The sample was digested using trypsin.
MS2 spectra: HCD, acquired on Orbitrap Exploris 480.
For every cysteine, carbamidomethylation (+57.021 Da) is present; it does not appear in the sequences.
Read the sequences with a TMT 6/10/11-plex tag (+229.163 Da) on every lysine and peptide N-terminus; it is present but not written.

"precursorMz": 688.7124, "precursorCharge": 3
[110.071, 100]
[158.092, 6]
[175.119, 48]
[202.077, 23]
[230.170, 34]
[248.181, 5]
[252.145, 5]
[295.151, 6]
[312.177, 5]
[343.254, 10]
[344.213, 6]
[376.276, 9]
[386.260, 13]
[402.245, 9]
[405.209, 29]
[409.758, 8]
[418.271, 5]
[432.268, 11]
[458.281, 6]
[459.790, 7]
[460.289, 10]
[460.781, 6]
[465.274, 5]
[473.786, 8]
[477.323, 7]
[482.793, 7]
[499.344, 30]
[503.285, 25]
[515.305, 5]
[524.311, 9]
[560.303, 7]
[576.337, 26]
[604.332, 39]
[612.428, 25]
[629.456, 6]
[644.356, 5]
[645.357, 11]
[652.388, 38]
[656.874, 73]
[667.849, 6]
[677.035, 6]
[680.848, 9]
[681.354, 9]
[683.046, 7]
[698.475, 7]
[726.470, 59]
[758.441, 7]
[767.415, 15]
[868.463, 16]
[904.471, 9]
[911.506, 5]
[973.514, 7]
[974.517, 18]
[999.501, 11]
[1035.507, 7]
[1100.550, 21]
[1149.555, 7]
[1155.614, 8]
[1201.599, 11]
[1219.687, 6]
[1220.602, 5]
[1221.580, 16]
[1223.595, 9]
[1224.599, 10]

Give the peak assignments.
y1 at 175.12; y2 at 312.18; y5 at 652.39; y6 at 767.42; y7 at 868.46; y8 at 999.50; y9 at 1100.55; y10 at 1201.60; b2 at 386.26; b3 at 499.34; b4 at 612.43; b5 at 726.47; b6++ at 432.27; b7++ at 482.79; y1-NH3 at 158.09; y2-NH3 at 295.15; b7-H2O++ at 473.79; b8-H2O++ at 524.31; a5 at 698.48; Imm-H at 110.07; whole tag at 230.17

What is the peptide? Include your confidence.
1. GVLINHTTMTN(deam)NIIHR, probability 98%